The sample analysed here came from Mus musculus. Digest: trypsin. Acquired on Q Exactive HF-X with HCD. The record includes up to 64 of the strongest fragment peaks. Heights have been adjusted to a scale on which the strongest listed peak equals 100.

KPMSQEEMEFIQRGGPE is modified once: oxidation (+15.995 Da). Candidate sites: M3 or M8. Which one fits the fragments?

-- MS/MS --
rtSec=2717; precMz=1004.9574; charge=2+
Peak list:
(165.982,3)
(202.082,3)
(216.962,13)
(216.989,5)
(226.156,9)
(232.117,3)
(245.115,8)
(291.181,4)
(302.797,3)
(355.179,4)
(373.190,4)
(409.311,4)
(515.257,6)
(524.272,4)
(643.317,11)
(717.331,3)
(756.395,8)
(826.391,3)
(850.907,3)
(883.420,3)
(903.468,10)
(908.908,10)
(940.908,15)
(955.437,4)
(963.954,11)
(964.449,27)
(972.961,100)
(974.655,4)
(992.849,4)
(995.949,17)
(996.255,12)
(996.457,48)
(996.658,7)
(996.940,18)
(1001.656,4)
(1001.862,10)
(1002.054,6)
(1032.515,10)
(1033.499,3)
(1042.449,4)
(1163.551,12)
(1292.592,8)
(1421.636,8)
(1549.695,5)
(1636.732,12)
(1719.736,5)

So it is M3: KPM[+15.9949]SQEEMEFIQRGGPE. The observation of y10 at 1163.551, y11 at 1292.592 and y14 at 1636.732 is consistent with M3 and inconsistent with M8.

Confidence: very strong, 99%
Annotated peaks:
| m/z | ion |
|---|---|
| 226.16 | b2 |
| 245.12 | y2 |
| 355.18 | b3-H2O |
| 373.19 | b3 |
| 515.26 | y5 |
| 643.32 | y6 |
| 717.33 | b6 |
| 756.40 | y7 |
| 903.47 | y8 |
| 908.91 | y16-CH4SO 2+ |
| 940.91 | y16 2+ |
| 972.96 | prec-CH4SO 2+ |
| 995.95 | prec-H2O 2+ |
| 996.46 | prec-NH3 2+ |
| 1032.52 | y9 |
| 1042.45 | b9-CH4SO |
| 1163.55 | y10 |
| 1292.59 | y11 |
| 1421.64 | y12 |
| 1549.70 | y13 |
| 1636.73 | y14 |